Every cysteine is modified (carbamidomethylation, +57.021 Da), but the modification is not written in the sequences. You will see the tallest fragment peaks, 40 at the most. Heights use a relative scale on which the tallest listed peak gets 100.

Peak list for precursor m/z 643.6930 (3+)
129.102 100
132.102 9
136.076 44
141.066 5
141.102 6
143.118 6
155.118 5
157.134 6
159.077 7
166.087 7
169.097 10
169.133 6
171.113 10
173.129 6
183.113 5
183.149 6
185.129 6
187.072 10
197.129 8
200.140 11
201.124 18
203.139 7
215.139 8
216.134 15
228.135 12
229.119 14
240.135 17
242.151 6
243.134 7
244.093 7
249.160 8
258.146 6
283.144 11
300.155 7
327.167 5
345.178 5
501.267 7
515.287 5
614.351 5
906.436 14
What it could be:
#1 KESGVINEKNIAESKVAL	fairly confident
Modifications: none
Elemental formula: C83H145N23O29
Mass error: -0.4 ppm
Share of listed intensity explained: 15%
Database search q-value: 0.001
Stretches of unproven order: K1-E2, G4-V5, N7-V16
Fragment matches: {"132.102": "y1 +L", "203.139": "y2 +A", "258.146": "b2 +KE", "345.178": "b3 +S", "501.267": "b5 +GV", "614.351": "b6 +I", "185.129": "y2-H2O", "240.135": "b2-H2O", "327.167": "b3-H2O"}

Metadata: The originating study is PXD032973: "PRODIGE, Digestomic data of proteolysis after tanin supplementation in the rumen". The origin of the sample is Medicago x varia. The study examines how tannin supplementation affects the fate of dietary alfalfa protein along the ruminant digestive tract, using a dynamic in vitro digester under controlled conditions. Peptides and proteins released during digestion were identified by high-resolution LC-MS/MS with label-free quantitation. Undigested sample; no protease applied.